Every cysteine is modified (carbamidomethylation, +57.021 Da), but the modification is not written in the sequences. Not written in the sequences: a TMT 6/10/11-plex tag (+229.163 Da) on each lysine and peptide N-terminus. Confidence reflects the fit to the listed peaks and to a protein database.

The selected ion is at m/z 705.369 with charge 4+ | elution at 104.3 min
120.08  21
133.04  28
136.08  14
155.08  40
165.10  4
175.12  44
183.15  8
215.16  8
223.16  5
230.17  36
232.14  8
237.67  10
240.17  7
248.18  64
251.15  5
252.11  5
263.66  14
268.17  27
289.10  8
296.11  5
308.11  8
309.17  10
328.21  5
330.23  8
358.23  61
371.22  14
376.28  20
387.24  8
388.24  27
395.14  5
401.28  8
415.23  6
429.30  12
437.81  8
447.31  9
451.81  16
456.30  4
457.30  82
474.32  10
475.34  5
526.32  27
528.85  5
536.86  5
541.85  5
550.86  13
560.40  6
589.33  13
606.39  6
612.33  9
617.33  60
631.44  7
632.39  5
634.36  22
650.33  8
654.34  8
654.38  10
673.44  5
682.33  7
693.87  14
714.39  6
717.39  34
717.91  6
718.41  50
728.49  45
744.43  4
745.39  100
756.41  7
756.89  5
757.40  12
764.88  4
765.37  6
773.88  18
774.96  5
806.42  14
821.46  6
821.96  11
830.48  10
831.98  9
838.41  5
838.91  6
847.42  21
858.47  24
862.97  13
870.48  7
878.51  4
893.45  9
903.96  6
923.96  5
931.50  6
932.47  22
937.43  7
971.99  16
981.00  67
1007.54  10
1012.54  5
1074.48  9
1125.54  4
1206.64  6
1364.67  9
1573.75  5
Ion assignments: 175.12: y1 +R | 388.24: y3 +GR | 612.33: y11++ | 693.87: y12++ +Y | 773.88: y13++ +C | 847.42: y14++ +F | 903.96: y15++ +L | 932.47: y16++ +G | 981.00: y17++ +P | 654.34: y17+++ | 358.23: b1 +Q | 457.30: b2 +V | 617.33: b3 +C | 745.39: b4 +Q | 858.47: b5 +L | 1012.54: b7 +PG | 371.22: y3-NH3 | 756.41: y7-H2O | 757.40: y7-NH3 | 870.48: y8-NH3 | 1007.54: y9-NH3 | 1206.64: y11-NH3 | 764.88: y13-H2O++ | 765.37: y13-NH3++ | 838.41: y14-H2O++ | 838.91: y14-NH3++ | 923.96: y16-NH3++ | 971.99: y17-H2O++ | 330.23: a1 | 429.30: a2 | 589.33: a3 | 717.39: a4 | 830.48: a5 | 155.08: int(PG) | 223.16: int(HI-CO) | 251.15: int(HI) | 268.17: int(LPG) | 289.10: int(CQ) | 308.11: int(FC) | 395.14: int(CYA) | 415.23: int(PGLF) | 120.08: imm(F) | 133.04: imm(C(cam)) | 136.08: imm(Y) | 230.17: tag ion
Proposed peptide: QVCQLPGLFCYAQHIASIDGRR
Assignment confidence: 99%
Modified residues: only the fixed ones
Molecular formula: C120[13C]4H197N36[15N]O34S2
Explained intensity: 61%
Bonds covered: 13 of 21
Source protein: Mitochondrial carrier homolog 2 (Mtch2, Q791V5)
Residues: 47-68
Observed mass: 2817.447 Da
Order not shown by the fragments: A12-D19, G20-R21

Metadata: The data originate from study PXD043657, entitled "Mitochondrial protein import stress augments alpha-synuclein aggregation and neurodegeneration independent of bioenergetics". The sample was sourced from Mus musculus. Triton X-100 insoluble spinal cord fraction, EasyPep trypsin/Lys-C digestion, TMT labelling, pooled, high-pH reversed-phase fractionation into 8 fractions, 135 min nanoLC gradient, Orbitrap Fusion Lumos, MS2 at 50k resolution. Conditions of this sample: material: spinal cord, Triton X-100 insoluble fraction; extract: 0.5% Triton X-100 insoluble fraction. For digestion, trypsin was used. Instrument | Orbitrap Fusion Lumos.